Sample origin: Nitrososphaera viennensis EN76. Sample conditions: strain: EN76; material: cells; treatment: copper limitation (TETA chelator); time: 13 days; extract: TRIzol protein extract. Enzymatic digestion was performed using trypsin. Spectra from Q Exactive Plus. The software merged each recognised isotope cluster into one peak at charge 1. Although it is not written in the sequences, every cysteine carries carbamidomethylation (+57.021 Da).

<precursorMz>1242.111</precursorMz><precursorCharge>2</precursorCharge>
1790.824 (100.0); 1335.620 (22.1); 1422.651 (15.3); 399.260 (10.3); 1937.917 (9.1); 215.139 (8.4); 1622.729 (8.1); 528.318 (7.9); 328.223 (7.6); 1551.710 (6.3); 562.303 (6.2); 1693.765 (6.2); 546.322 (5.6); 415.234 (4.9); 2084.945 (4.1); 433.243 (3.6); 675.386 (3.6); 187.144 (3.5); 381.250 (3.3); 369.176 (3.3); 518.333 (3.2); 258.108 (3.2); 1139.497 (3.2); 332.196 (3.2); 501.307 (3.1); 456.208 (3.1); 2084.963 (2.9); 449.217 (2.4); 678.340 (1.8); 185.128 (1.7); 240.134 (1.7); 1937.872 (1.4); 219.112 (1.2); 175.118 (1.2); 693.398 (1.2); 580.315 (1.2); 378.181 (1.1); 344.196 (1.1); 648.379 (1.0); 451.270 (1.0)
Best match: TILAFFPAAESPVCTAEMCVIR
Confidence: 99%
Formula: C110H175N27O32S3 | Matched intensity: 83% | Precursor neutral mass: 2482.207 Da
What each peak is: 175.118 y1 | 185.128 int(LA) | 187.144 a2 | 215.139 b2 | 219.112 int(AF) | 240.134 int(PAA) | 328.223 b3 | 332.196 int(LAF) | 369.176 int(PAAE) | 381.250 b4-H2O | 399.260 b4 | 456.208 int(PAAES) | 518.333 a5 | 528.318 b5-H2O | 546.322 b5 | 675.386 b6-H2O | 678.340 y5 | 693.398 b6 | 1139.497 y9 | 1335.620 y11 | 1422.651 y12 | 1622.729 y14 | 1693.765 y15 | 1790.824 y16 | 1937.872 y17 | 2084.963 y18